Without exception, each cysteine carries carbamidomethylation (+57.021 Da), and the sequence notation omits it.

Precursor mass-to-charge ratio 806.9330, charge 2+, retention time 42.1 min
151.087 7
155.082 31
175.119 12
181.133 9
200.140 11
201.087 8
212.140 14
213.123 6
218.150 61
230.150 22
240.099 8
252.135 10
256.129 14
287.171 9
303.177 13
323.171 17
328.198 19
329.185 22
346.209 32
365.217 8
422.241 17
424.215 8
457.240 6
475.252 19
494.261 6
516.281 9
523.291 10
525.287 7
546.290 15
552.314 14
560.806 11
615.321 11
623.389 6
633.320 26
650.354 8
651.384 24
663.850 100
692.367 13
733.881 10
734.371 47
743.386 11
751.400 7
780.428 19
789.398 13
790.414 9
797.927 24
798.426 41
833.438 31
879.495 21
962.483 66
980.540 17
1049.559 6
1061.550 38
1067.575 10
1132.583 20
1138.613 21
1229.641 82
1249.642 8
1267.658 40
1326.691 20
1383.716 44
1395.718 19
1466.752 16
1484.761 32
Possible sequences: {"KTGPPAVEVTSAEQAK": "confident"}
Modifications: none
Calculated monoisotopic mass: 1611.8468 Da
Precursor mass error: +2.9 ppm
Explained intensity: 89%
Bond coverage: 15 of 15
Order not fixed by the main ion series: none
Annotated peaks: [(218.150, "y2"), (346.209, "y3"), (475.252, "y4"), (546.290, "y5"), (633.320, "y6"), (734.371, "y7"), (833.438, "y8"), (962.483, "y9"), (1061.550, "y10"), (1132.583, "y11"), (1229.641, "y12"), (615.321, "y12^2+"), (1326.691, "y13"), (663.850, "y13^2+"), (1383.716, "y14"), (692.367, "y14^2+"), (1484.761, "y15"), (230.150, "b2"), (287.171, "b3"), (552.314, "b6"), (651.384, "b7"), (780.428, "b8"), (879.495, "b9"), (980.540, "b10"), (1067.575, "b11"), (1138.613, "b12"), (1267.658, "b13"), (1395.718, "b14"), (1466.752, "b15"), (733.881, "b15^2+"), (200.140, "y2-H2O"), (328.198, "y3-H2O"), (329.185, "y3-NH3"), (457.240, "y4-H2O"), (212.140, "b2-H2O"), (213.123, "b2-NH3"), (1049.559, "b11-H2O"), (525.287, "b11-H2O^2+"), (560.806, "b12-H2O^2+"), (1249.642, "b13-H2O"), (623.389, "a7"), (797.927, "parent-H2O^2+"), (798.426, "parent-NH3^2+"), (155.082, "GP internal"), (201.087, "AE internal"), (252.135, "GPP internal"), (256.129, "TGP internal"), (323.171, "GPPA internal"), (365.217, "PPAV internal"), (494.261, "PPAVE internal")]

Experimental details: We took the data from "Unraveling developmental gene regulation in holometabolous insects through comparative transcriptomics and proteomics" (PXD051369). The sample derives from Bombyx mori. Conditions of this sample: material: whole animal; time: pupa, day 3 post-pupation; stage: pupa. Digestion: trypsin. Instrument: Orbitrap Exploris 480, HCD.